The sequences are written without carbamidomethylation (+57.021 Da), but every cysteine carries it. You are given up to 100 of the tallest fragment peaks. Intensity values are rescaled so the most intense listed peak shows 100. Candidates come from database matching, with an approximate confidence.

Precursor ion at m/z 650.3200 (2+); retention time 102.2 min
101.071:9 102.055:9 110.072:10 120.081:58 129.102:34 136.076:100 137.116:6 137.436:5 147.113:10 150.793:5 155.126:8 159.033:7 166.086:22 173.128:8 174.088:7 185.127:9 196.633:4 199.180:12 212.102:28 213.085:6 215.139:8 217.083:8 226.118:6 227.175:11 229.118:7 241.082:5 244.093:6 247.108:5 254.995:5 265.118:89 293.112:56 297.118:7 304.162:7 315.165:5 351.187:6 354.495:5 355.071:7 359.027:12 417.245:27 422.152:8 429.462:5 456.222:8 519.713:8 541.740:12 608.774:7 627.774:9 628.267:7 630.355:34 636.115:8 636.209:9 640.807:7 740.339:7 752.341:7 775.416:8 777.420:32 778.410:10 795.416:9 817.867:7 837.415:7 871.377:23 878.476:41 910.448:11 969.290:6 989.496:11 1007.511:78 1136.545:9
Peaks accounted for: 102.06 -> immonium E, 120.08 -> immonium F, 136.08 -> immonium Y, 265.12 -> a2, 293.11 -> b2, 304.16 -> y2, 417.25 -> y3, 422.15 -> b3, 630.36 -> y5, 777.42 -> y6, 878.48 -> y7, 989.50 -> y8-H2O, 1007.51 -> y8, 1136.55 -> y9
Best candidate: YQ[Deamidated]ETFNVIER (0.90)
PTMs: deamidation on Q2
Mass error: +8.6 ppm
Bond coverage: 7 of 9
Protein: Delta(3,5)-Delta(2,4)-dienoyl-CoA isomerase, mitochondrial (ECH1, Q13011)
Protein's organism: Homo sapiens
Measured neutral mass: 1298.625 Da
Order taken from the database: N6-V7, E9-R10

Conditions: The specimen is from Homo sapiens. Protein cleavage by trypsin. The experiment used HCD for fragmentation.